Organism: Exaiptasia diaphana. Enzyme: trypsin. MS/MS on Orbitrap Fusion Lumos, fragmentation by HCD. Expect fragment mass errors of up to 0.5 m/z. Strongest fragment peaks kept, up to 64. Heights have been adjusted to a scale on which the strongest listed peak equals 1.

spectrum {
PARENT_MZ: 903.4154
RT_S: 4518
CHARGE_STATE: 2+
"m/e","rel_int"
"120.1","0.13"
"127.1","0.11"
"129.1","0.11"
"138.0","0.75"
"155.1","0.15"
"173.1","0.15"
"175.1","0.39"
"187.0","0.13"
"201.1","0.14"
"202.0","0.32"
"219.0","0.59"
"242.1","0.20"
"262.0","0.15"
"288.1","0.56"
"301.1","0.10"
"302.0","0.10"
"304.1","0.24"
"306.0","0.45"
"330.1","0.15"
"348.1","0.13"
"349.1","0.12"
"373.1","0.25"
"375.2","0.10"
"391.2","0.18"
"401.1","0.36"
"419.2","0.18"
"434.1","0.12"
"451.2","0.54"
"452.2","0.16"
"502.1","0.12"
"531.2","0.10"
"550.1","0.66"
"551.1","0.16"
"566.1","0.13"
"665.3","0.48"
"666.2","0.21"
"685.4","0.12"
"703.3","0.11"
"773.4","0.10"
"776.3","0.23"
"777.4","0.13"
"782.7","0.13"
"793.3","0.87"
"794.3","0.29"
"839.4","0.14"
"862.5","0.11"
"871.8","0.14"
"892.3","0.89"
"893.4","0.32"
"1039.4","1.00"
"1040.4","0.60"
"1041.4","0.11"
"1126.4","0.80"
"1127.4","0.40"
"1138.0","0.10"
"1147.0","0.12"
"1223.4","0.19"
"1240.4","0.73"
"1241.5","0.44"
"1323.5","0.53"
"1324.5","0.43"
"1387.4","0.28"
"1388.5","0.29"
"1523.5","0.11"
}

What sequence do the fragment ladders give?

Taking the precursor at m/z 903.4154 with its charge of 2+, we get a neutral mass of 1804.816 Da.

The y ions, taken from the C-terminus, build up from water plus a proton (19.018):
y1 175.1: +156.1 = R
y2 304.1: +129.0 = E
y3 451.2: +147.1 = F
y4 550.1: +98.9 = V
y5 665.3: +115.2 = D
y6 793.3: +128.0 = K/Q
y7 892.3: +99.0 = V
y8 1039.4: +147.1 = F
y9 1126.4: +87.0 = S
y10 1240.4: +114.0 = N
y11 1387.4: +147.0 = a mass that would fit F, or M(+15.99)
The whole peptide (MH+) lies 418.4 above the last y ion, matching a stretch that the mass alone does not identify

b ions: N-terminus first, starting mass one proton (1.007):
b2 219.0: +218.0 = a gap, perhaps A + F, or A + M(+15.99), or M + S
b3 306.0: +87.0 = S
b4 419.2: +113.2 = L/I
b5 566.1: +146.9 = a mass that would fit F, or M(+15.99)

Combined: [218.0]SL[146.9]NSFV(K/Q)DVFER. These steps give only the mass of each gap. L stands for leucine or isoleucine, which have the same mass.

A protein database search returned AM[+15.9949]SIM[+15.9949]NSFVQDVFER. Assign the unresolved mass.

- AM[+15.9949]: calculated 218.073, observed 218.0
- M[+15.9949]: calculated 147.035, observed 146.9
The whole peptide comes to 1804.812 Da, against 1804.816 measured.

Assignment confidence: 99%
Annotation: 1039.4 is y8; 892.3 is y7; 793.3 is y6; 1126.4 is y9; 1240.4 is y10; 550.1 is y4; 1040.4 is y8 isotope; 219.0 is b2; 288.1 is b3-H2O; 451.2 is y3; 665.3 is y5; 306.0 is b3; 1241.5 is y10 isotope; 1127.4 is y9 isotope; 175.1 is y1; 401.1 is b4-H2O; 893.4 is y7 isotope; 1388.5 is y11 isotope; 1387.4 is y11; 304.1 is y2; 776.3 is y6-NH3; 666.2 is y5 isotope; 1223.4 is y10-NH3; 419.2 is b4; 551.1 is y4 isotope; 452.2 is y3 isotope; 566.1 is b5; 777.4 is y6-NH3 isotope; 120.1 is imm. F; 434.1 is y3-NH3